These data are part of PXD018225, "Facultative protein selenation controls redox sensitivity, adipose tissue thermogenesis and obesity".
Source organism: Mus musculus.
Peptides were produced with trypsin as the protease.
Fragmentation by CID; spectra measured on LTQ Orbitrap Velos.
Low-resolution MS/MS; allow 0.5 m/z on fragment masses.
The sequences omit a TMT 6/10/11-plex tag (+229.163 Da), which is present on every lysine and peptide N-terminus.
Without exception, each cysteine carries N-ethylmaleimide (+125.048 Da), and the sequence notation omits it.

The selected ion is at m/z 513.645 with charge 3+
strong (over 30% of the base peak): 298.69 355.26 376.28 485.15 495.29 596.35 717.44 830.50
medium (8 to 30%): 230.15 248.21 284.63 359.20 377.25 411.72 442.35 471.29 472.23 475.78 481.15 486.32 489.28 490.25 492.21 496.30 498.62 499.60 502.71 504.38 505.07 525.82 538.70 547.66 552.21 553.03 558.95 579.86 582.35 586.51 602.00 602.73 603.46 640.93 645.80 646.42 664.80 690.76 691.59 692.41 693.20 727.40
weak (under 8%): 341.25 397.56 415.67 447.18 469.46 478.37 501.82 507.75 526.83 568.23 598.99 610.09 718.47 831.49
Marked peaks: {"298.69": "b4²⁺", "355.26": "b5²⁺", "359.20": "y3²⁺ or y1-NH3", "376.28": "y1", "377.25": "y1 M+1", "411.72": "b6²⁺", "415.67": "y4²⁺", "489.28": "y2", "490.25": "y2 M+1", "507.75": "p-H2O³⁺", "525.82": "b7²⁺", "582.35": "b8²⁺ or y7-H2O²⁺", "596.35": "b4", "717.44": "y3", "718.47": "y3 M+1", "830.50": "y4", "831.49": "y4 M+1"}
Ranking:
#1 AGTHILCIK: secure
Modifications: only the fixed ones; Formula: C64[13C]8H121N15[15N]2O17S; Matched intensity: 38%; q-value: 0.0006; Observed mass: 1537.913 Da; Order not shown by the fragments: A1-H4